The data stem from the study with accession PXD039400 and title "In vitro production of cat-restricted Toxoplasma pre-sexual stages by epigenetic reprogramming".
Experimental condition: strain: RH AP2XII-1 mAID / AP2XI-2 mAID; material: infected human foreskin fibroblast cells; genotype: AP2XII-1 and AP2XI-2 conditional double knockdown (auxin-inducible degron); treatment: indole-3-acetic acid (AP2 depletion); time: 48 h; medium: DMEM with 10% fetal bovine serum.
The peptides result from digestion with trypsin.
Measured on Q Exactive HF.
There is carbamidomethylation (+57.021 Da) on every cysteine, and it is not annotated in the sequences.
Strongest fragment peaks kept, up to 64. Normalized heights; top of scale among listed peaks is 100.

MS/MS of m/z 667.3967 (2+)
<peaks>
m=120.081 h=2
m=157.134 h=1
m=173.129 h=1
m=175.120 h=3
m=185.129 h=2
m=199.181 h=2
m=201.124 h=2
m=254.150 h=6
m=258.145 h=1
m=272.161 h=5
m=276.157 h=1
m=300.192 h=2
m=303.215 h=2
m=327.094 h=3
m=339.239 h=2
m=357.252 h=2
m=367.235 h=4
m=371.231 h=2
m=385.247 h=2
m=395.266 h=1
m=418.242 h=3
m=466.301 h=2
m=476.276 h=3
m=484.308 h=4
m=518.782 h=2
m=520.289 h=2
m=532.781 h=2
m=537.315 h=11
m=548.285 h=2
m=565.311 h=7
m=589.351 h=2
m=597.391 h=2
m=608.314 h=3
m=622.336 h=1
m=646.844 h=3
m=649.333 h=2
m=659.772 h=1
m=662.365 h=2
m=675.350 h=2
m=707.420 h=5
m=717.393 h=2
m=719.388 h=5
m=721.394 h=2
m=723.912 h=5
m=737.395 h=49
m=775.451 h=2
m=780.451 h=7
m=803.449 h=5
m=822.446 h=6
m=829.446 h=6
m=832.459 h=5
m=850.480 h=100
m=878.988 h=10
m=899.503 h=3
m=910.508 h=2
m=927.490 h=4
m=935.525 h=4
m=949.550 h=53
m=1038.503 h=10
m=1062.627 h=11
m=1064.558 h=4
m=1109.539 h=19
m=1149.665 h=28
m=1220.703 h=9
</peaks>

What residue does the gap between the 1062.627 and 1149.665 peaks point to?
Between the peaks lies a gap of 87.038, matching serine (S), for which the residue mass is 87.032.

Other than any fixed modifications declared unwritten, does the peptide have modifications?
No, none to report.

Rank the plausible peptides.
- LASLVLATFGSVR (prob. 99%)

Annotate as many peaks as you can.
y1 at 175.120 | y4 at 418.242 | y5 at 565.311 | y7 at 737.395 | y8 at 850.480 | y9 at 949.550 | y10 at 1062.627 | y11 at 1149.665 | y12 at 1220.703 | b2 at 185.129 | b3 at 272.161 | b4 at 385.247 | y5-NH3 at 548.285 | y6-NH3 at 649.333 | y7-H2O at 719.388 | b3-H2O at 254.150 | b4-H2O at 367.235 | b5-H2O at 466.301 | a2 at 157.134 | a4 at 357.252 | int(SL-CO) at 173.129 | int(SL) at 201.124 | int(SLV) at 300.192 | int(ASLV) at 371.231 | imm(F) at 120.081